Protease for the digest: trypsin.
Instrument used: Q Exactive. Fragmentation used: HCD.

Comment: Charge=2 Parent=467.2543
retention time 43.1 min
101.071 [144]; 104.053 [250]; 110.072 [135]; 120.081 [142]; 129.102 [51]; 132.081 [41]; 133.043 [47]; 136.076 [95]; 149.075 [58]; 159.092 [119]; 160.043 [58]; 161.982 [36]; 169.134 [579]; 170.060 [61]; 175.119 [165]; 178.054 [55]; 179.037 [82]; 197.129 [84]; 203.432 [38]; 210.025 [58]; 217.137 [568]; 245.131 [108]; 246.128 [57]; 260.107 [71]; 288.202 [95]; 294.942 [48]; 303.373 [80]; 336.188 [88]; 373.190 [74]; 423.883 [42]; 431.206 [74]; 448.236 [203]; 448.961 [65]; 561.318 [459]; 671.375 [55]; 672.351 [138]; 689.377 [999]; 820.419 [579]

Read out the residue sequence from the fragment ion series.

Given a precursor m/z of 467.2543 and a charge of 2+, the neutral mass equals 932.494 Da.

y fragments, read from the C-terminus, starting with one water and one proton (19.018):
y1 175.119: +156.101 = R
y2 288.202: +113.083 = L/I
y3 448.236: +160.034 = C(+57.02)
y4 561.318: +113.082 = L/I
y5 689.377: +128.059 = Q
y6 820.419: +131.042 = M
Remainder from the last y ion to MH+: 113.08 = L/I

Starting from a proton (1.007), the b series reads from the N-terminus:
b2 245.131: +244.124 = possibly F + P, or L/I + M (order not shown)
b3 373.190: +128.059 = Q

So the match is IMQLC(+57.02)LR, and its mass works out to 932.494 Da. These steps cannot tell L from I.

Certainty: 99%
Peak identities:
- 689.377: y5
- 820.419: y6
- 217.137: a2
- 561.318: y4
- 104.053: imm(M)
- 448.236: y3
- 175.119: y1
- 101.071: imm(Q)
- 672.351: y5-NH3
- 245.131: b2
- 288.202: y2
- 373.190: b3
- 431.206: y3-NH3
- 260.107: internal MQ
- 133.043: imm(C(cam))